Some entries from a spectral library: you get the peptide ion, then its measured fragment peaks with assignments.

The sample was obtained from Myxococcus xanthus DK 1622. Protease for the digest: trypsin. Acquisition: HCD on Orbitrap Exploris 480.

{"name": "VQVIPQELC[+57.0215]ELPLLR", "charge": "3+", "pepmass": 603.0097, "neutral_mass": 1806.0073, "masses": [1261.6254,1260.6011,1142.6268,1013.5764,982.5370,907.5192,900.4980,870.4280,869.4517,796.4143,794.4404,757.3333,756.3636,753.3975,740.4655,711.3762,695.3721,684.3731,675.8659,665.4025,628.2817,611.4247,498.3397,481.3148,468.2459,450.7541,440.2892,412.2898,403.1646,401.2881,397.7271,392.1811,355.1614,341.2163,338.1317,333.2035,327.2031,290.0803,286.1405,277.6853], "heights": [6,5,17,28,7,5,99,8,8,5,31,18,18,7,51,5,5,34,7,7,6,39,100,7,18,8,41,6,11,5,6,5,45,5,7,7,78,12,9,5], "label": ["","","y9","y8","","b8","y7","","","","b7","","","","y6","","","y11++","y11-NH3++","b6","","y5","y4","y4-NH3","int. IPQE","y7++","b4","a4","int. ELC[+57.0215]","y3","","","int. PQE","int. QVI","","","b3","int. C[+57.0215]E","",""]}
Match confidence: 0.99

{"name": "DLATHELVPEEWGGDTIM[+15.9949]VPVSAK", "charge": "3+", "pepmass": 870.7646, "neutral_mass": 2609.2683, "masses": [1421.6892,1420.6591,1376.6925,1340.6376,1234.5952,1227.6002,1226.6144,1190.6089,1155.5662,1133.5842,1126.6085,1105.5590,1076.5706,1008.5016,961.5406,889.5448,879.4567,866.9166,866.4180,862.9104,862.4222,861.9150,861.4695,860.4914,851.4639,780.3890,771.2903,747.4066,742.3699,741.8713,739.3539,688.8400,667.3031,600.3715,552.2991,542.2250,501.3034,356.1459,305.1815,288.1184], "heights": [4,4,6,8,24,5,6,27,12,13,5,6,6,11,11,5,100,16,11,5,10,4,9,13,7,32,7,28,8,6,5,5,15,13,6,5,60,20,15,14], "label": ["","b12","y13","","b11","","","y12","","y11","y12-CH4SO","b10","y10","","y9","","b8","y16++ 13C","y16++","","","","","y8","a8","b7","","y7","","","b13++","y13++","b6","y6","","int. PEEW","y5","int. PEE","y3",""]}
Match confidence: 0.99

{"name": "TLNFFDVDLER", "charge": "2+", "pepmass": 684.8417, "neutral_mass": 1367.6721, "masses": [1367.8469,1278.6051,1236.8011,1165.7848,1154.5485,1137.5289,1066.7019,1050.4930,1040.5063,1012.3799,995.5471,994.5569,967.6286,906.5269,906.0286,893.4373,854.5519,842.0016,783.5110,746.3680,676.3261,675.8513,641.3712,631.3436,629.2685,619.4085,617.2977,541.3719,532.2721,497.7762,476.2509,448.2574,429.0878,417.2464,409.1885,359.0302,355.0702,329.1820,262.1189,260.1968], "heights": [5,7,5,5,93,16,13,7,55,5,4,9,13,10,6,100,14,4,8,56,7,6,5,27,4,4,4,8,15,7,8,5,10,16,5,5,6,29,11,4], "label": ["","","","","y9","y9-NH3","","","y8","","","","","","","y7","","","","y6","precursor-NH3++","","","y5","","","","","y4","","b4","a4","","y3","int. NFF","","","b3","int. NF",""]}
Match confidence: 0.99

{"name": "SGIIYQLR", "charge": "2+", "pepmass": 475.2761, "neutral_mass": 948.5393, "masses": [968.5297,862.5156,854.4913,805.4951,764.4019,755.4175,750.4189,737.4009,736.3839,735.3768,692.4091,668.3845,667.3475,639.8459,583.2963,581.3540,579.3251,575.3198,548.2429,538.3060,525.7845,487.2547,484.7713,482.2874,462.2297,459.2632,458.2596,416.2620,405.2172,391.1889,382.7046,374.1725,369.2007,338.1831,313.1884,292.1319,288.2040,278.1555,258.1452,257.1244], "heights": [8,3,5,5,23,20,16,3,9,5,100,9,9,4,18,4,91,4,5,9,6,7,4,10,11,4,4,15,4,5,42,8,12,5,5,3,6,3,29,7], "label": ["","y7","","y6","","","","","","","y5","","","","","","y4","","","","","","","","","","","y3","","","","","","","","int. YQ","y2","","b3",""]}
Match confidence: 0.99